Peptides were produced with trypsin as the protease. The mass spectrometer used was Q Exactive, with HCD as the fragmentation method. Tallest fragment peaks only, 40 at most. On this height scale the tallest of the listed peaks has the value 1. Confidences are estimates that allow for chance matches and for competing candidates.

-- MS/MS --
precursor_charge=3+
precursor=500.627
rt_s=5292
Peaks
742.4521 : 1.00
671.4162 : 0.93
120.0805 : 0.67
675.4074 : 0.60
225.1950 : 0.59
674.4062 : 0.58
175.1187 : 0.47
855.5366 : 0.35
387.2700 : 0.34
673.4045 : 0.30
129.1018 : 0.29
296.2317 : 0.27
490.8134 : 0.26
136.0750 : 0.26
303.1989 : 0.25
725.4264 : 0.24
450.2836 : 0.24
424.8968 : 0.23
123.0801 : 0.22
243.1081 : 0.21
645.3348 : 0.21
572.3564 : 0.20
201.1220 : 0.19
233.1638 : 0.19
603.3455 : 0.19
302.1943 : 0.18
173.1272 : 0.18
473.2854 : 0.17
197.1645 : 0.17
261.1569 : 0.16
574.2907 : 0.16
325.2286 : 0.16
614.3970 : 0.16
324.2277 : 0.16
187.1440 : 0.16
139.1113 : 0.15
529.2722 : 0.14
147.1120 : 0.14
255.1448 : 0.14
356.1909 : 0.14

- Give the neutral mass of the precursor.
  First m/z − 1.00728, then × 3: 1498.859 Da.

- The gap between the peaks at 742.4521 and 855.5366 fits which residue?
  A difference of 113.0845 is observed; it matches leucine or isoleucine (L/I), residue mass 113.0841.

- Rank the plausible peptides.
  IFGGQAAIAGNIIVR
Certainty: 99%

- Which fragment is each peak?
  175.1187 is y1 +R, 387.2700 is y3 +IV, 614.3970 is y5 +NI, 671.4162 is y6 +G, 742.4521 is y7 +A, 855.5366 is y8 +I, 261.1569 is b2 +IF, 574.2907 is b6, 645.3348 is b7 +A, 725.4264 is y7-NH3, 233.1638 is a2, 243.1081 is int(GGQ), 356.1909 is int(IAGN), 120.0805 is imm(F)

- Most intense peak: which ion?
  Peak m/z 742.4521 -> y7: the last 7 residues (AGNIIVR), charge 1+.